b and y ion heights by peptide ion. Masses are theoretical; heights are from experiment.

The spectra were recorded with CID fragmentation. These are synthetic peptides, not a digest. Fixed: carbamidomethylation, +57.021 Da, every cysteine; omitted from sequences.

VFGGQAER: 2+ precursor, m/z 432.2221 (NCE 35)
247.144	26	b2
304.166	4	b3
375.199	4	y3
382.688	12	y7++
489.246	1	b5
503.257	2	y4
560.283	5	b6
617.300	100	y6
764.369	7	y7

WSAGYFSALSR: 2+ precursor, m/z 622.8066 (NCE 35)
262.151	13	y2
274.119	20	b2
345.156	4	b3
375.235	21	y3
402.177	5	b4
422.222	1	y7++
446.272	17	y4
450.732	2	y8++
486.251	4	y9++
529.767	1	y10++
533.304	46	y5
565.241	25	b5
680.373	100	y6
712.309	9	b6
799.341	2	b7
843.436	27	y7
870.378	3	b8
900.457	60	y8
971.495	92	y9
983.462	4	b9
1058.526	18	y10

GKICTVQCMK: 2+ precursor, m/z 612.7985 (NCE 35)
186.124	11	b2
278.153	3	y2
299.208	17	b3
438.184	19	y3
459.238	9	b4
463.698	4	y7++
474.225	6	b8++
520.240	10	y8++
539.746	3	b9++
560.286	11	b5
566.242	24	y4
584.288	11	y9++
659.354	10	b6
665.311	20	y5
766.359	42	y6
787.413	8	b7
926.389	100	y7
947.444	8	b8
1039.473	75	y8
1078.484	17	b9

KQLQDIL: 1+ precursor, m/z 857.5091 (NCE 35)
370.245	4	b3
488.271	1	y4
498.303	6	b4
601.356	5	y5
613.330	33	b5
726.414	100	b6
729.414	6	y6

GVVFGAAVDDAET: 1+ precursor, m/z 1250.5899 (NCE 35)
531.293	3	b6
602.330	13	b7
649.268	1	y6
701.398	23	b8
720.305	4	y7
791.342	2	y8
816.425	8	b9
848.363	6	y9
931.452	13	b10
995.432	17	y10
1002.489	35	b11
1094.500	8	y11
1131.532	100	b12

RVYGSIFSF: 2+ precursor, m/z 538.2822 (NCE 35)
166.086	19	y1
253.118	58	y2
256.177	4	b2
400.187	34	y3
412.227	18	b7++
419.240	5	b3
455.743	74	b8++
476.262	2	b4
513.271	7	y4
563.294	10	b5
600.303	1	y5
657.324	2	y6
676.378	59	b6
820.388	6	y7
823.446	100	b7
910.478	57	b8

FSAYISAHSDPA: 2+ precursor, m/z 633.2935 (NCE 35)
187.108	14	y2
235.108	1	b2
306.145	2	b3
469.208	6	b4
516.243	5	y10++
526.226	7	y5
540.243	10	b10++
559.759	3	y11++
582.292	10	b5
588.770	17	b11++
597.263	15	y6
669.324	1	b6
684.295	32	y7
797.379	16	y8
877.420	3	b8
960.442	9	y9
964.452	3	b9
1031.479	9	y10
1079.479	100	b10

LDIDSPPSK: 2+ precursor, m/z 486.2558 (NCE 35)
147.113	5	y1
229.118	45	b2
234.145	2	y2
258.145	2	y5++
315.658	2	y6++
331.198	4	y3
342.202	13	b3
372.200	25	y7++
428.250	62	y4
429.714	34	y8++
457.229	42	b4
515.282	43	y5
544.261	14	b5
630.309	74	y6
641.314	3	b6
738.367	2	b7
743.393	100	y7
825.399	17	b8
858.420	17	y8